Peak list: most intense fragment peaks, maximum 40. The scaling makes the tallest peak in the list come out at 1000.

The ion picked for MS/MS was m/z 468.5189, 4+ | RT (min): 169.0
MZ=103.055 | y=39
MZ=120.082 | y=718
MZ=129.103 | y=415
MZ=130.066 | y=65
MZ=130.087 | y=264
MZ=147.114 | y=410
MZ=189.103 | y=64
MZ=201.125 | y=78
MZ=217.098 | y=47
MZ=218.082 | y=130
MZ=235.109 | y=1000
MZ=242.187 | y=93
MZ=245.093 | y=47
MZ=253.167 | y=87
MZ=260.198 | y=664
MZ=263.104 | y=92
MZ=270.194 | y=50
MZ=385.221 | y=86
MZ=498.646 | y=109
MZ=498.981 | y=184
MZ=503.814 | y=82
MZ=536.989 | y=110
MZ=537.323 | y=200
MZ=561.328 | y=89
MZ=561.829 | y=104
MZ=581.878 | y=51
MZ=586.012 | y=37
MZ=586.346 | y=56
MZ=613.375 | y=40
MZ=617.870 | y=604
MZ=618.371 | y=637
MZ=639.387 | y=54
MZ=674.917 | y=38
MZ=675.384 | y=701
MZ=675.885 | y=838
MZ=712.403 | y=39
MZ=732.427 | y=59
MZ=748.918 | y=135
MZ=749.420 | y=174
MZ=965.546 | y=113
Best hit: N[+0.9840]FDLRPGVIVRDLDLK
Match confidence: 0.90
Close rivals: n/a
Modifications: deamidation on N1 | Elemental formula: C84H139N23O25 | Measured neutral mass: 1870.046 Da | Order not fixed by the main ion series: L4-L13
Annotated peaks:
MZ=103.055 | y=39 | id=?
MZ=120.082 | y=718 | id=F immonium
MZ=129.103 | y=415 | id=y1-H2O
MZ=130.066 | y=65 | id=?
MZ=130.087 | y=264 | id=y1-NH3
MZ=147.114 | y=410 | id=y1
MZ=189.103 | y=64 | id=?
MZ=201.125 | y=78 | id=?
MZ=217.098 | y=47 | id=?
MZ=218.082 | y=130 | id=?
MZ=235.109 | y=1000 | id=a2
MZ=242.187 | y=93 | id=y2-H2O
MZ=245.093 | y=47 | id=b2-H2O
MZ=253.167 | y=87 | id=?
MZ=260.198 | y=664 | id=y2
MZ=263.104 | y=92 | id=b2
MZ=270.194 | y=50 | id=int(LR)
MZ=385.221 | y=86 | id=int(DLR)
MZ=498.646 | y=109 | id=y13³⁺
MZ=498.981 | y=184 | id=y13³⁺ iso1
MZ=503.814 | y=82 | id=?
MZ=536.989 | y=110 | id=y14³⁺
MZ=537.323 | y=200 | id=y14³⁺ iso1
MZ=561.328 | y=89 | id=?
MZ=561.829 | y=104 | id=?
MZ=581.878 | y=51 | id=?
MZ=586.012 | y=37 | id=y15³⁺
MZ=586.346 | y=56 | id=y15³⁺ iso1
MZ=613.375 | y=40 | id=?
MZ=617.870 | y=604 | id=?
MZ=618.371 | y=637 | id=?
MZ=639.387 | y=54 | id=?
MZ=674.917 | y=38 | id=?
MZ=675.384 | y=701 | id=?
MZ=675.885 | y=838 | id=?
MZ=712.403 | y=39 | id=?
MZ=732.427 | y=59 | id=?
MZ=748.918 | y=135 | id=b13²⁺
MZ=749.420 | y=174 | id=b13²⁺ iso1
MZ=965.546 | y=113 | id=?

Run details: The biological material was derived from Homo sapiens. Experimental condition: method: Q Exactive, LC-MS/MS. The proteins underwent trypsin digestion. Peptides were fragmented with HCD.